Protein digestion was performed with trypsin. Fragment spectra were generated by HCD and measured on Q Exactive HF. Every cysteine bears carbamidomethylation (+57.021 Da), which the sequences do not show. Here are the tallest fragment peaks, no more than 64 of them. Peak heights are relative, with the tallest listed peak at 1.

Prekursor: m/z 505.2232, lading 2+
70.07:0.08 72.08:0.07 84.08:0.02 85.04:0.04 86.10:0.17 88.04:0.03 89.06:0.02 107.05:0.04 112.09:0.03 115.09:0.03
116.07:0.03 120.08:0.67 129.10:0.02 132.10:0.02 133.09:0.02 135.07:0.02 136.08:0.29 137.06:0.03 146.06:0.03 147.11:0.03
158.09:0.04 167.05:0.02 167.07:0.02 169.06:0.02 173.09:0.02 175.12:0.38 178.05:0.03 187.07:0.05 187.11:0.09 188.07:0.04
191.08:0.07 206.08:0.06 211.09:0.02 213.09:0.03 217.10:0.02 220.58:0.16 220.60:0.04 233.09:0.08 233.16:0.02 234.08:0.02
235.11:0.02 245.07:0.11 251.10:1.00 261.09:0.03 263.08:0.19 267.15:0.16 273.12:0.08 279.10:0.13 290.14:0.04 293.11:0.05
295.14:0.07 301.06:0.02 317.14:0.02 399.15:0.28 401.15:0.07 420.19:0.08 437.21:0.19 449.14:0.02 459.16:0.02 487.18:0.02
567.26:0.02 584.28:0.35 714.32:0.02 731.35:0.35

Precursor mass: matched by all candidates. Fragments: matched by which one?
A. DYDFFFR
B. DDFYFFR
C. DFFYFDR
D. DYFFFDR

Answer: D
Looking at matched b and y ions, we get 3 for A, 1 for B, 3 for C and 6 for D.

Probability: 99%
Fragment matches:
175.12: y1
290.14: y2
437.21: y3
584.28: y4
731.35: y5
279.10: b2
158.09: y1-NH3
273.12: y2-NH3
420.19: y3-NH3
714.32: y5-NH3
261.09: b2-H2O
88.04: a1
251.10: a2
267.15: internal FF-CO
295.14: internal FF
112.09: immonium R-NH3
120.08: immonium F
136.08: immonium Y